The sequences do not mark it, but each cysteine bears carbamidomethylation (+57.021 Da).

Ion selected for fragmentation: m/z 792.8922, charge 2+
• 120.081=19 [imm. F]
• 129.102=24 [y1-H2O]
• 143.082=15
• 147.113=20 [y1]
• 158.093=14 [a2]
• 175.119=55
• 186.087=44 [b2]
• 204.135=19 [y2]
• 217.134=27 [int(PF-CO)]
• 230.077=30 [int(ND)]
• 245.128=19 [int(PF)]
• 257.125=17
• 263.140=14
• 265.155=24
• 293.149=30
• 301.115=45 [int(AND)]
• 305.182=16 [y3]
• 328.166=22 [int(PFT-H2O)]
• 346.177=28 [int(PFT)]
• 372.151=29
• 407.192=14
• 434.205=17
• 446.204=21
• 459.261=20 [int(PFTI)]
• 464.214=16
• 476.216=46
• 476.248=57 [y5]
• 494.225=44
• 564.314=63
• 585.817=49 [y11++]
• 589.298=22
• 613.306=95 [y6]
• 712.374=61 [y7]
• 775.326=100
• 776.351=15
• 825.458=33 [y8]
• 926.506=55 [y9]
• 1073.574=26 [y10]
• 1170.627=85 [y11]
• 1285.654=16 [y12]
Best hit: (carb)-AANDPFTIVHGNTGK
Assignment confidence: 0.99
Formula: C68H105N21O23
Precursor error: +0.4 ppm
Intensity explained: 60%
Taxon: Homo sapiens
Measured neutral mass: 1583.770 Da

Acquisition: The sample was taken from Homo sapiens. Conditions of this sample: clinical group: histologically normal; time: adult; material: monocytes; extract: basic reversed-phase peptide fractionation; method: basic reversed-phase fractionation, LTQ Orbitrap Elite; fraction: 13. Peptides were produced with trypsin as the protease. Fragmentation method: HCD.